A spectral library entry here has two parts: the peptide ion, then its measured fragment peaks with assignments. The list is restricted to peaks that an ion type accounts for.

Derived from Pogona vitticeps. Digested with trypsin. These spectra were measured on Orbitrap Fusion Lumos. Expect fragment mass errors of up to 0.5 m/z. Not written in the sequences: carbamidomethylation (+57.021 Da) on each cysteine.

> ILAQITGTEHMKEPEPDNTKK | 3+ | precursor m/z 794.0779
1077.82(100) <y19++>
921.66(73) <y16++>
978.20(56) <y17++>
1042.28(28) <y18++>
871.18(28) <y15++>
928.50(23) <y8>
912.65(20) <y16-H2O++>
1134.29(17) <y20++>
199.22(17) <a2>
227.20(16) <b2>
702.36(12) <y6>
756.65(10) <y20+++>
1057.51(9) <y9>
775.70(9) <b14++>
831.38(9) <y7>
1185.66(8) <y10>
426.39(8) <b4>
652.63(7) <y17+++>
1452.82(7) <b13>
Estimated confidence: confident

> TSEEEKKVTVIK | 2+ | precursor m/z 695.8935
687.54(100) <y6>
686.74(63) <precursor-H2O++>
1244.65(50) <b11>
1131.65(48) <b10>
645.53(44) <y11++>
944.67(43) <y8>
815.59(42) <y7>
601.99(41) <y10++>
1073.66(31) <y9>
931.47(29) <b8>
1113.64(28) <b10-H2O>
260.20(27) <y2>
913.41(26) <b8-H2O>
1202.73(25) <y10>
669.53(24) <y6-H2O>
559.37(22) <y5>
1032.57(21) <b9>
537.50(21) <y9++>
832.53(21) <b7>
460.38(18) <y4>
1056.63(15) <y9-NH3>
1226.72(13) <b11-H2O>
447.13(12) <b4>
189.20(11) <b2>
300.22(11) <b3-H2O>
Estimated confidence: confident

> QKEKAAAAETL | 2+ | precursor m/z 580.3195
571.58(100) <precursor-H2O++>
910.48(50) <b9-NH3>
233.19(42) <y2>
927.50(32) <b9>
497.42(27) <b4-NH3>
781.42(23) <b8-NH3>
515.00(22) <b10++>
909.51(17) <b9-H2O>
710.45(17) <b7-NH3>
903.51(14) <y9>
639.41(13) <b6-NH3>
1011.55(12) <b10-NH3>
798.46(12) <b8>
433.33(9) <y4>
780.48(9) <b8-H2O>
240.13(8) <b2-NH3>
1028.60(8) <b10>
344.20(7) <y3-H2O>
638.44(7) <b6-H2O>
568.32(7) <b5-NH3>
656.44(7) <b6>
709.45(7) <b7-H2O>
239.20(7) <b2-H2O>
727.43(6) <b7>
415.34(6) <y4-H2O>
885.51(6) <y9-H2O>
774.44(5) <y8>
Estimated confidence: confident

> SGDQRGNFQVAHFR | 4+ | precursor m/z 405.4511
530.34(100) <y4>
629.37(82) <y5>
459.28(45) <y3>
359.68(31) <y9+++>
740.42(22) <y6-NH3>
757.44(20) <y6>
322.30(19) <y2>
230.30(18) <y3++>
175.12(13) <y1>
715.45(11) <b7>
Estimated confidence: confident

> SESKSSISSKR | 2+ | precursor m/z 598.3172
764.45(100) <y7>
490.45(97) <y9++>
589.53(62) <precursor-H2O++>
979.61(33) <y9>
677.43(31) <y6>
477.23(21) <y4>
446.92(17) <y8++>
892.56(16) <y8>
481.49(14) <y9-H2O++>
519.29(14) <b5>
1021.58(14) <b10>
554.97(13) <y10++>
175.20(10) <y1>
545.86(9) <y10-H2O++>
746.43(7) <y7-H2O>
390.22(6) <y3>
520.36(6) <b5 M+1>
189.16(5) <a2>
Estimated confidence: confident

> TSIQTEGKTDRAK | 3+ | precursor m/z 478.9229
623.98(100) <y11++>
667.54(70) <y12++>
567.42(56) <y10++>
503.42(39) <y9++>
472.98(25) <precursor-H2O+++>
1005.56(24) <y9>
430.19(18) <b4>
775.44(16) <y7>
590.39(15) <y5>
161.09(15) <a2>
615.04(15) <y11-H2O++>
189.10(14) <b2>
904.47(11) <y8>
494.42(11) <y9-H2O++>
416.36(10) <y11+++>
388.34(10) <y7++>
757.45(8) <y7-H2O>
374.29(6) <y3>
284.20(5) <b3-H2O>
489.33(5) <y4>
171.15(4) <b2-H2O>
Estimated confidence: confident